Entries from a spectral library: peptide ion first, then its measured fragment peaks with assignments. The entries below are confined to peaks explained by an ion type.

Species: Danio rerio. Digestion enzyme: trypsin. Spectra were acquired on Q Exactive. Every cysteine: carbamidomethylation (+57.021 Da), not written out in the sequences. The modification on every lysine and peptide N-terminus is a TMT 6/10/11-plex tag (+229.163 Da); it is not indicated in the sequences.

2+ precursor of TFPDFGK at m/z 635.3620
120.081 (1452) imm(F); 213.087 (360) int(PD); 230.170 (9999) whole tag; 303.223 (1266) a1; 331.218 (3242) b1; 360.155 (226) int(FPD); 376.276 (2707) y1; 433.298 (1764) y2; 450.290 (1204) a2; 460.277 (382) b2-H2O
478.286 (1422) b2; 580.366 (2916) y3; 690.364 (1704) b4; 695.393 (938) y4; 792.445 (3290) y5; 939.515 (946) y6
How sure: 99%

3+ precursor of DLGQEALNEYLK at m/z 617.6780
102.056 (4013) imm(E); 136.076 (4620) imm(Y); 226.083 (1085) int(NE-H2O); 228.135 (808) int(LN); 230.170 (9746) whole tag; 244.093 (1169) int(NE); 345.198 (5618) b1; 376.276 (9705) y1; 458.282 (3606) b2; 489.361 (9241) y2
515.304 (6704) b3; 615.368 (2952) a4; 643.362 (8824) b4; 652.422 (3920) y3; 744.410 (2455) a5; 772.404 (9999) b5; 843.440 (6478) b6
How sure: 99%

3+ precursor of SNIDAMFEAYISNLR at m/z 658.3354
102.055 (277) imm(E); 104.053 (2062) imm(M); 120.081 (9643) imm(F); 136.076 (2749) imm(Y); 158.093 (339) y1-NH3; 175.119 (1601) y1; 202.083 (940) int(SN); 230.170 (352) whole tag; 249.124 (1161) int(FE-CO); 271.177 (527) y2-NH3
277.119 (1413) int(FE); 385.220 (314) y3-NH3; 402.247 (388) y3; 431.246 (1553) b2; 489.277 (3608) y4; 516.335 (366) a3; 544.330 (1084) b3; 602.361 (3017) y5; 702.402 (812) a5; 730.394 (9999) b5
765.427 (2580) y6; 833.440 (960) a6; 836.461 (2165) y7; 861.434 (4838) b6; 947.502 (402) y8-H2O; 965.506 (1780) y8; 1008.507 (447) b7; 1112.576 (944) y9
How sure: 99%

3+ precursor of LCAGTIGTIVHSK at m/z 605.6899
110.072 (8365) imm(H); 230.171 (6148) whole tag; 376.277 (9999) y1; 463.308 (8235) y2; 503.286 (2516) b2; 600.370 (2141) y3; 732.394 (2715) b5; 902.493 (2095) b7
How sure: 99%